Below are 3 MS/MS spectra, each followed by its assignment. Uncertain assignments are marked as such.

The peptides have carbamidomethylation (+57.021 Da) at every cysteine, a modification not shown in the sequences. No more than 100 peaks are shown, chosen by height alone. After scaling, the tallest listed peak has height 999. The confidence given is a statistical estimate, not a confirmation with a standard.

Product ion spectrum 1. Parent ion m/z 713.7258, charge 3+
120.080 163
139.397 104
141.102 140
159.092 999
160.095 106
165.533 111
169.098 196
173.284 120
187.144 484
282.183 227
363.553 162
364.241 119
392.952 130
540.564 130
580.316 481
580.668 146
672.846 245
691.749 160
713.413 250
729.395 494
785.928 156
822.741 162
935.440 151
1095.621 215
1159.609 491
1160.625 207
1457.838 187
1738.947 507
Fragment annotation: 1159.609: y10, 580.316: y10++, 672.846: y12++ +NA, 729.395: y13++ +L, 785.928: y14++ +I, 1738.947: y16 +PA, 187.144: a2, 141.102: PA-CO internal, 169.098: PA internal, 282.183: PAI internal, 159.092: immonium W, 160.095: immonium W isotope
Peptide call: TLWPAILNAPLSEKPSM(+15.99)VR
Est. probability: 90%
Calculated mass: 2138.1558 Da
Precursor error: -0.1 ppm
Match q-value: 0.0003
Precursor neutral mass: 2138.156 Da

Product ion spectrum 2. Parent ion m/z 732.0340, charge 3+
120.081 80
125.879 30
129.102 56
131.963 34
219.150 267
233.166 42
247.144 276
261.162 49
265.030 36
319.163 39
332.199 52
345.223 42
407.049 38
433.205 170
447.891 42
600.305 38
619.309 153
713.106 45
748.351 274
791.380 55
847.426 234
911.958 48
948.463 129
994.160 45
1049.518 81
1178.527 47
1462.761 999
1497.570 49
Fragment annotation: 319.163: y3 +DGK, 433.205: y4 +N, 619.309: y6 +SV, 748.351: y7 +E, 847.426: y8 +V, 948.463: y9 +T, 1049.518: y10 +T, 247.144: b2 +VF, 129.102: y1-H2O, 219.150: a2, 120.081: immonium F
Peptide call: VFVGGDLTGVAETTVESVNDGK
Est. probability: 90%
Calculated mass: 2193.0801 Da
Precursor error: +0.0 ppm
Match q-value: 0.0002
Organism: Trichoplusia ni
Precursor neutral mass: 2193.080 Da

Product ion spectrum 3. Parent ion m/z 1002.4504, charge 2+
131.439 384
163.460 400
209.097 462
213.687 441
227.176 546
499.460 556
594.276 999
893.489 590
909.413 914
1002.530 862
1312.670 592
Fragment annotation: 594.276: y6, 909.413: y9 +TDV, 227.176: b2 +LL
Peptide call: LLMQESM(+15.99)M(+15.99)VTDVSSGSEK
Est. probability: 40%
Alternative assignments: LLM(+15.99)QESMM(+15.99)VTDVSSGSEK (10%); LLM(+15.99)QESM(+15.99)MVTDVSSGSEK (10%); other (40%)
The fragments leave the site open.
Precursor neutral mass: 2002.886 Da

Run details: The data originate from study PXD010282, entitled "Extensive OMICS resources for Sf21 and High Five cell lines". Species listed for the study: Spodoptera frugiperda and Trichoplusia ni. Protease: trypsin. The software merged each recognised isotope cluster into one peak at charge 1.